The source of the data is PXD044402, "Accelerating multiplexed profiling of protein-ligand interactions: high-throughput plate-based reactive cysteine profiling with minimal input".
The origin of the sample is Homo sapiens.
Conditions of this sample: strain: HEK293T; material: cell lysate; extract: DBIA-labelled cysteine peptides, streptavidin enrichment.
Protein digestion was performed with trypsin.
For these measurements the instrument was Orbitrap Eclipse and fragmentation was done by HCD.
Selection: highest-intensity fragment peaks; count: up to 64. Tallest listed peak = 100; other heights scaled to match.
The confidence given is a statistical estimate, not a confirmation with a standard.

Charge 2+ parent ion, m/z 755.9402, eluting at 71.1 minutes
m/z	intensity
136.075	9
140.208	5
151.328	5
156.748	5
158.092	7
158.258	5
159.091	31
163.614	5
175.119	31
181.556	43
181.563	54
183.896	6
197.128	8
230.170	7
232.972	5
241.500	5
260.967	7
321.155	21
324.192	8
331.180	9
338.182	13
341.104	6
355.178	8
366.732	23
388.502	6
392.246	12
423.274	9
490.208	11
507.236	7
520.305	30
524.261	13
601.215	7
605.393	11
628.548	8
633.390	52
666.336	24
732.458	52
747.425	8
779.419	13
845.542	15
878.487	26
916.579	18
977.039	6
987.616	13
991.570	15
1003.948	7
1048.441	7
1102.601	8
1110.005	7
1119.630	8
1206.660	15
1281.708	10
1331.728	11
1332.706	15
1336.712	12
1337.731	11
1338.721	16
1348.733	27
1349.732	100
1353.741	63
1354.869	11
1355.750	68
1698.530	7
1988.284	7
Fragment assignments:
175.12	y1
338.18	y2
524.26	y3
666.34	y5
779.42	y6
878.49	y7
991.57	y8
1119.63	y9
392.25	b1
520.31	b2
633.39	b3
732.46	b4
845.54	b5
916.58	b6
987.62	b7
158.09	y1-NH3
321.16	y2-NH3
507.24	y3-NH3
1102.60	y9-NH3
605.39	a3
747.43	precursor-NH3++
136.08	imm(Y)
159.09	imm(W)
Possible identities:
1. [TMTpro]-SQIVIAAWYR, probability 99%
Backbone bonds with an ion: 9 of 9; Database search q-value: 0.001; Source protein: Unconventional myosin-Ib (MYO1B, O43795); Protein positions: 730-739; Order not fixed by the main ion series: none